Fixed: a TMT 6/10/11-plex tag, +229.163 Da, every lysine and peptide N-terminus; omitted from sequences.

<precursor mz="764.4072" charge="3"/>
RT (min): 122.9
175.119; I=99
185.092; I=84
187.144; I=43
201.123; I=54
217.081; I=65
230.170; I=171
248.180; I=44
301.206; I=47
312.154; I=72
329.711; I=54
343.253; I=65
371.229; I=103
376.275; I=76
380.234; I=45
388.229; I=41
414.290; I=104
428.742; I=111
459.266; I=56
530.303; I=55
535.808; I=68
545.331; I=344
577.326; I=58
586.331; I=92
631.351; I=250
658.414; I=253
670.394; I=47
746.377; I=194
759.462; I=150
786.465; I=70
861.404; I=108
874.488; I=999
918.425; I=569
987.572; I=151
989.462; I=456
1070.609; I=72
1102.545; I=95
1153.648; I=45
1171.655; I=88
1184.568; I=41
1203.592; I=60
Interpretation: ALMLTDLTTLAGDDTAANVR (99%)
Mods: only the fixed ones | Intensity explained: 79% | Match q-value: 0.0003 | Precursor neutral mass: 2290.200 Da | Stretches of unproven order: N18-V19
Peak identities:
175.12 y1
217.08 int TD
230.17 tag ion
301.21 b1
388.23 y3
414.29 b2
459.27 y4
530.30 y5
545.33 b3
631.35 y6
658.41 b4
746.38 y7
759.46 b5
861.40 y8
874.49 b6
918.43 y9
987.57 b7
989.46 y10
1070.61 b8-H2O
1102.55 y11
1171.66 b9-H2O
1203.59 y12

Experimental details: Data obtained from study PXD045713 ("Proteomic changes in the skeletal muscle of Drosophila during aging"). Sample origin: Drosophila melanogaster. The sample: run type: fraction series; strain: w1118; material: thorax (skeletal muscle), male; mixed conditions: age 1 week and 8 weeks; fraction: 3. Digest: trypsin. Precursors were fragmented using HCD; instrument: Orbitrap Fusion.